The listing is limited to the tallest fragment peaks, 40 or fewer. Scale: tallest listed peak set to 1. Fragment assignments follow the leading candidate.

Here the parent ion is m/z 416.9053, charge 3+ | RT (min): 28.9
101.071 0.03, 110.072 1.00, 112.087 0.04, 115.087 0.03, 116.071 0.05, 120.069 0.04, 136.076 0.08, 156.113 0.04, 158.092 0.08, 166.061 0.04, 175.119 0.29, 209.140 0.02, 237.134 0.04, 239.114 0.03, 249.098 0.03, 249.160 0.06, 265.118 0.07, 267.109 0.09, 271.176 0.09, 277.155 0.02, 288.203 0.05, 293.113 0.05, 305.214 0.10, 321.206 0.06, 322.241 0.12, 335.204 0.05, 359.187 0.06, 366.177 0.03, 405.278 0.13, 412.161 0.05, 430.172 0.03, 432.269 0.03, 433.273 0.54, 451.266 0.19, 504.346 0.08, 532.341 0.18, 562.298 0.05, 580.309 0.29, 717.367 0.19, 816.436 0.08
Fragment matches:
mz,ion
101.07,Imm-Q
110.07,Imm-H
112.09,Imm-R-NH3
136.08,Imm-Y
158.09,y1-NH3
175.12,y1
209.14,int. VH-CO
237.13,int. VH
239.11,int. HE-CO
249.10,int. HE-H2O
249.16,int. YL-CO
265.12,int. EY-CO
267.11,int. HE
271.18,y2-NH3
277.16,int. YL
288.20,y2
293.11,int. EY
305.21,cleaved tag
335.20,b3++
359.19,y5++
366.18,int. VHE
405.28,a1
412.16,int. HEY-H2O
430.17,int. HEY
433.27,b1
451.27,y3
504.35,a2
532.34,b2
562.30,y4-H2O
580.31,y4
717.37,y5
816.44,y6
Proposed sequence: (tmtpro)-QVHEYLR
Confidence in the match: 99%
Modifications: a TMTpro tag on the N-terminus
Molecular formula: C50[13C]7H90N14[15N]2O15
Calculated mass: 1247.6947 Da

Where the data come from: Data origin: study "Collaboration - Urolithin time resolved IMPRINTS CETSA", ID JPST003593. This one is from Homo sapiens. Conditions of this sample: strain: HEK293; material: cells; fraction: 8. The peptides result from digestion with trypsin. The measurements used Q Exactive as the mass spectrometer and HCD for fragmentation.